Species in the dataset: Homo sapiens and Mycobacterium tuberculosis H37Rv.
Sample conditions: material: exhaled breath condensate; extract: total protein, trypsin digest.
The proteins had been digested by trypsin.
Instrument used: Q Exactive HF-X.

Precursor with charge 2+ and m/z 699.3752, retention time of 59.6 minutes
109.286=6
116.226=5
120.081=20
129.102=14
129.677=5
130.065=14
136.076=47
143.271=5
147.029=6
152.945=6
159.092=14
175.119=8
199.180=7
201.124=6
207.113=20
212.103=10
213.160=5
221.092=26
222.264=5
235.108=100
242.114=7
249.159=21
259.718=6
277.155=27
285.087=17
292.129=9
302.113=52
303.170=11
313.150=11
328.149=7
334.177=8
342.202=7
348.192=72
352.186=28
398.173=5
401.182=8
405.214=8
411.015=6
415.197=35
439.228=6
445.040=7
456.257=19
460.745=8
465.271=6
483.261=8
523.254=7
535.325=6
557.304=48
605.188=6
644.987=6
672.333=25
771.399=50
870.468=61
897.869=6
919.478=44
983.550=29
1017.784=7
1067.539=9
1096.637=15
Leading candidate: WDLIVVDTPPSR
Probability correct: 0.99
Lower-ranked matches: none close
Monoisotopic mass: 1396.7351 Da | Matched intensity: 35% | Bonds covered: 8 of 11 | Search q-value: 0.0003
Fragment annotation:
109.286=6 <unknown>
116.226=5 <unknown>
120.081=20 <unknown>
129.102=14 <unknown>
129.677=5 <unknown>
130.065=14 <unknown>
136.076=47 <unknown>
143.271=5 <unknown>
147.029=6 <unknown>
152.945=6 <unknown>
159.092=14 <imm(W)>
175.119=8 <y1>
199.180=7 <unknown>
201.124=6 <unknown>
207.113=20 <unknown>
212.103=10 <unknown>
213.160=5 <unknown>
221.092=26 <unknown>
222.264=5 <unknown>
235.108=100 <unknown>
242.114=7 <unknown>
249.159=21 <unknown>
259.718=6 <unknown>
277.155=27 <unknown>
285.087=17 <unknown>
292.129=9 <unknown>
302.113=52 <b2>
303.170=11 <unknown>
313.150=11 <unknown>
328.149=7 <unknown>
334.177=8 <unknown>
342.202=7 <DLI internal>
348.192=72 <unknown>
352.186=28 <unknown>
398.173=5 <unknown>
401.182=8 <unknown>
405.214=8 <unknown>
411.015=6 <unknown>
415.197=35 <b3>
439.228=6 <y4-NH3>
445.040=7 <unknown>
456.257=19 <y4>
460.745=8 <unknown>
465.271=6 <unknown>
483.261=8 <unknown>
523.254=7 <unknown>
535.325=6 <unknown>
557.304=48 <y5>
605.188=6 <unknown>
644.987=6 <unknown>
672.333=25 <y6>
771.399=50 <y7>
870.468=61 <y8>
897.869=6 <unknown>
919.478=44 <unknown>
983.550=29 <y9>
1017.784=7 <unknown>
1067.539=9 <unknown>
1096.637=15 <y10>